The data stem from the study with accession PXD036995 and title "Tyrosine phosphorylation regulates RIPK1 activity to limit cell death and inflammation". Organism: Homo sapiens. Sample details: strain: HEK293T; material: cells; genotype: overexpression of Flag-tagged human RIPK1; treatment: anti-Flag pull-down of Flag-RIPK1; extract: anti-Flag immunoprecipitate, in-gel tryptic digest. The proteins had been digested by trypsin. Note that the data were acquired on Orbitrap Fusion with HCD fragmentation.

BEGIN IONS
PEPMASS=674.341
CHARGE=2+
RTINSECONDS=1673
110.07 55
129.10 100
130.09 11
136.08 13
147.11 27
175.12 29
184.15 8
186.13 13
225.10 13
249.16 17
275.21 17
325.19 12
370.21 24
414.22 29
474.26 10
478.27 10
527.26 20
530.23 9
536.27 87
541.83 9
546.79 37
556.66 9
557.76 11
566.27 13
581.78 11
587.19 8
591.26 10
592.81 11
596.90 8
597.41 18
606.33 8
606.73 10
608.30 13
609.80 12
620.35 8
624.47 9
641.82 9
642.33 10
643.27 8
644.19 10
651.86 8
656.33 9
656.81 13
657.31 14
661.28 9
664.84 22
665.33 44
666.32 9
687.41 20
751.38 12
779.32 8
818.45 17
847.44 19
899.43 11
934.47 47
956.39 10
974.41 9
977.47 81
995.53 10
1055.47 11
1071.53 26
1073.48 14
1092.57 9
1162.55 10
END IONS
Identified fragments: 147.11 = y1, 275.21 = y2, 687.41 = y6, 847.44 = y7, 934.47 = y8, 1071.53 = y9, 536.27 = y9^2, 592.81 = y10^2, 414.22 = b3, 661.28 = b5, 974.41 = b8, 1073.48 = b9, 129.10 = y1-H2O, 130.09 = y1-NH3, 527.26 = y9-H2O^2, 643.27 = b5-H2O, 956.39 = b8-H2O, 1055.47 = b9-H2O, 249.16 = a2, 665.33 = p-H2O^2, 225.10 = internal HS, 110.07 = imm. H, 136.08 = imm. Y
Putative peptide: YLHSC[Carbamidomethyl]PESVKK - 0.99
Mods: carbamidomethylation on C5; Formula: C59H94N16O18S; Calculated mass: 1346.6653 Da; Bonds covered: 8 of 10; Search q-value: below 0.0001; Source protein: 5'-nucleotidase domain-containing protein 1 (NT5DC1, Q5TFE4); Residues: 193-203; Species: Homo sapiens; Measured neutral mass: 1346.667 Da; Order not shown by the fragments: P6-S8